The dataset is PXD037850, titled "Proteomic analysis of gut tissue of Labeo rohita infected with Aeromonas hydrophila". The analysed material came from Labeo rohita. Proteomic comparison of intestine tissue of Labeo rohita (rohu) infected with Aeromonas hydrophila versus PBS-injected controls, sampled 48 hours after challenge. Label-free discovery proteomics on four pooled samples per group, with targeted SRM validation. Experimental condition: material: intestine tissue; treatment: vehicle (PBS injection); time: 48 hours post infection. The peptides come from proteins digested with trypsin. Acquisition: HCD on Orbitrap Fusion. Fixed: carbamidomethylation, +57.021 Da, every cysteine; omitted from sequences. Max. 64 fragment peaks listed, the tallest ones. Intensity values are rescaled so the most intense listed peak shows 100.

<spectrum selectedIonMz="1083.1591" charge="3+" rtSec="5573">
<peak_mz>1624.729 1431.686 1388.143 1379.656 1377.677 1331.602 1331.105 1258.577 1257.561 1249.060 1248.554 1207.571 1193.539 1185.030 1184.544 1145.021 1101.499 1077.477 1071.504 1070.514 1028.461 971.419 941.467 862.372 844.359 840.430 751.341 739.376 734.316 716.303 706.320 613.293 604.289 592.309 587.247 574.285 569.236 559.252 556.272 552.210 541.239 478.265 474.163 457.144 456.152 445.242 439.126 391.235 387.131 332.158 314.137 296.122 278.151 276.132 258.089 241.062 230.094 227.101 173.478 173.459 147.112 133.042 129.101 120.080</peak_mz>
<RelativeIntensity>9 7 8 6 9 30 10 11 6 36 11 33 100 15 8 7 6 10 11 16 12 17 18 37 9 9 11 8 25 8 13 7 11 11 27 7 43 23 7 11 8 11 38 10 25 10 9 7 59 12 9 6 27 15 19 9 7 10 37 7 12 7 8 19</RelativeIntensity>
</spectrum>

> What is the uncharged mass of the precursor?
3246.455 Da [(m/z − 1.00728) × 3].

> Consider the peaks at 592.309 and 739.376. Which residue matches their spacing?
That is a gap of 147.067, so it matches phenylalanine (F) (residue mass 147.068).

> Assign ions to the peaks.
147.112: y1 +K, 278.151: y2 +M, 391.235: y3 +I, 478.265: y4 +S, 592.309: y5 +N, 739.376: y6 +F, 840.430: y7 +T, 941.467: y8 +T, 1070.514: y9 +E, 1207.571: y10 +H, 604.289: y10++, 1377.677: y12 +GI, 1624.729: y14 +SC, 971.419: y17++ +GME, 1101.499: y19++ +FL, 1145.021: y20++ +S, 1257.561: y22++ +QP, 1331.105: y23++ +F, 258.089: b2 +CP, 387.131: b3 +E, 474.163: b4 +S, 587.247: b5 +L, 734.316: b6 +F, 862.372: b7 +Q, 129.101: y1-H2O, 1184.544: y21-H2O++, 1185.030: y21-NH3++, 1248.554: y22-H2O++, 1249.060: y22-NH3++, 456.152: b4-H2O, 569.236: b5-H2O, 716.303: b6-H2O, 844.359: b7-H2O, 133.042: a1, 230.094: a2, 559.252: a5, 706.320: a6, 1077.477: p-NH3+++, 227.101: internal-PE, 276.132: internal-FQ, 332.158: internal-PSF, 445.242: internal-PSFL, 574.285: internal-PESLF, 120.080: imm(F), 1331.602: y23++ isotope

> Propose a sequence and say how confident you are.
CPESLFQPSFLGMESCGIHETTFNSIMK
Confidence in the match: 0.98